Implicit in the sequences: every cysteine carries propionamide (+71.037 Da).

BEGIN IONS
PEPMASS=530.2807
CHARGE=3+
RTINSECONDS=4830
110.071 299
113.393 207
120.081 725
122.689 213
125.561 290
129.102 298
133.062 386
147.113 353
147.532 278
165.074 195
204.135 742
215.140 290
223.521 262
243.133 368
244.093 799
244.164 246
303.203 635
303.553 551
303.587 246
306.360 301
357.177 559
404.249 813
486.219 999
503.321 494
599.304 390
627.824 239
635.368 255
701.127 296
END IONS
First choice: DQIELIENMVTVGK
Estimated probability: 99%
Monoisotopic mass: 1587.8178 Da
Mass error: +1.5 ppm
Explained intensity: 57%
Protein match: Adenosine 5'-monophosphoramidase HINT3 (HINT3, Q2YDJ4)
Position in protein: 102-115
Protein's organism: Bos taurus
Precursor neutral mass: 1587.820 Da
Residues whose order the peaks leave open: D1-Q2, I6-M9
Fragment assignments: 129.102 = y1-H2O | 147.113 = y1 | 204.135 = y2 | 215.140 = int. IE-CO | 243.133 = int. IE | 244.093 = b2 | 303.203 = y3 | 357.177 = b3 | 404.249 = y4 | 486.219 = b4 | 503.321 = y5 | 599.304 = b5

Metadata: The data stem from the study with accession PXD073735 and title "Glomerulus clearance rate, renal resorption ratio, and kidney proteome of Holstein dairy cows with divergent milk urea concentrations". The sample was sourced from Bos taurus. The digesting enzyme was trypsin. The data come from Q Exactive HF.